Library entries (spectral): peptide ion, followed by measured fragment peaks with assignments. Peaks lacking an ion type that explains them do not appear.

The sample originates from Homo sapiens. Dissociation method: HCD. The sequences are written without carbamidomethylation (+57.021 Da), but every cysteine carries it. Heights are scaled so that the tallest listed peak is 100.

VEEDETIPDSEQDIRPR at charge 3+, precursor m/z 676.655
175.12 4 y1+
201.12 42 a2+
229.12 32 b2+
300.12 22 internal PDS
413.20 5 internal IPDS
500.76 28 y8++
541.35 19 y4+
606.80 100 y10++
663.34 15 y11++
713.86 30 y12++
769.39 7 y13-H2O++
778.38 32 y13++
835.91 10 y14++
891.42 9 y15-H2O++
891.92 18 y15-NH3++
900.43 58 y15++
955.94 9 y16-H2O++
964.95 8 y16++
1195.58 8 y10-NH3+
1212.59 7 y10+
Conf.: high

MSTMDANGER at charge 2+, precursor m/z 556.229
102.06 2 imm. E
104.05 61 imm. M
158.09 2 y1-NH3+
171.08 2 internal ST-H2O
175.12 23 y1+
189.09 5 internal ST
191.09 28 a2+
201.07 12 b2-H2O+
219.08 16 b2+
302.12 34 b3-H2O+
318.11 2 internal MDA
320.13 4 b3+
348.12 4 internal TMD
361.18 11 y3+
396.67 3 y7++
438.19 3 y8-H2O++
475.23 19 y4+
529.24 2 y5-NH3+
546.26 60 y5+
644.26 3 y6-NH3+
661.29 100 y6+
792.33 60 y7+
893.38 58 y8+
962.40 9 y9-H2O+
963.39 2 y9-NH3+
980.41 58 y9+
Conf.: high